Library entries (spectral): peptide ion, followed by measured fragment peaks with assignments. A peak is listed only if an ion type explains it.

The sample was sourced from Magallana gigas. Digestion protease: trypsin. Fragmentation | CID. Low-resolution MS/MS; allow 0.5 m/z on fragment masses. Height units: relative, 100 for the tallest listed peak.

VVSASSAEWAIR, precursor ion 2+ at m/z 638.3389
> 288.29 15 <y(2)>
> 359.35 16 <y(3)>
> 530.47 17 <y(10)-H2O++>
> 539.37 30 <y(10)++>
> 545.38 18 <y(4)>
> 629.57 100 <prec-H2O++>
> 674.45 35 <y(5)>
> 745.51 22 <y(6)>
> 832.49 39 <y(7)>
> 833.52 15 <y(7) 13C>
> 919.47 35 <y(8)>
> 920.49 14 <y(8) 13C>
> 988.40 15 <b(10)>
> 1077.52 67 <y(10)>
> 1078.50 30 <y(10) 13C>
> 1101.58 15 <b(11)>
Posterior probability: 99%